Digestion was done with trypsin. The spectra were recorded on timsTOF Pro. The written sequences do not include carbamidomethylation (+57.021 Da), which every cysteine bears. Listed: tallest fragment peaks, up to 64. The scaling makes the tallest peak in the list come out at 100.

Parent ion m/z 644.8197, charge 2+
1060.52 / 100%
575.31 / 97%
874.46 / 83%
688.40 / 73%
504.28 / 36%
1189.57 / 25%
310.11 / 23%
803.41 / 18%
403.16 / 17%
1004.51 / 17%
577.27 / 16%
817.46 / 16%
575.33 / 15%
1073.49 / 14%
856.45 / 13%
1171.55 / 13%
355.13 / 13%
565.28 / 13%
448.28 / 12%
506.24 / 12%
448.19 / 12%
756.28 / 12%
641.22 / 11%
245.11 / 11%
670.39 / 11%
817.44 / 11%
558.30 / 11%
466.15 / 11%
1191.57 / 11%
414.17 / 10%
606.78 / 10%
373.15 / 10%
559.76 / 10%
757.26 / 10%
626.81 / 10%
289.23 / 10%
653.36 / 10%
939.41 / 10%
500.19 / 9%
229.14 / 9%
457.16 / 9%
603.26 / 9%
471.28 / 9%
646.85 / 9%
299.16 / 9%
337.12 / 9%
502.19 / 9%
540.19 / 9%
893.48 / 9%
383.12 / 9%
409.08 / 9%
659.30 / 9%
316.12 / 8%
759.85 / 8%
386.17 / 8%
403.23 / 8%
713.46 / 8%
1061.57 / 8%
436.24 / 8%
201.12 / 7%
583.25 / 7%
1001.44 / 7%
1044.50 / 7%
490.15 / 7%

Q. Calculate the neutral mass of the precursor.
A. 1287.625 Da, calculated as (m/z − 1.00728) × 2.

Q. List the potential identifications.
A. VEGEGEIATIDR
ID confidence: secure, 99%

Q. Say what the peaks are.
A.
| m/z | ion |
|---|---|
| 201.12 | a2 |
| 403.23 | y3 |
| 504.28 | y4 |
| 575.31 | y5 |
| 670.39 | y6-H2O |
| 688.40 | y6 |
| 817.44 | y7 |
| 856.45 | y8-H2O |
| 874.46 | y8 |
| 1060.52 | y10 |
| 1171.55 | y11-H2O |
| 1189.57 | y11 |

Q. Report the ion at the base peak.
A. What appears at m/z 1060.52 is y10, namely the last 10 residues (GEGEIATIDR), charge 1+.

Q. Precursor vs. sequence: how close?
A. Theoretical m/z = 644.8226, thus error = -4.5 ppm.

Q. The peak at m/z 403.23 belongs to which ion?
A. Ion: y3. m/z: 403.23. Corresponds to the last 3 residues (IDR), charge 1+.

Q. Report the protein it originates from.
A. Complement C4 (c4, A0A6P6LD37, Carassius auratus), residues 925 to 936 (other genes whose proteins hold it: 6).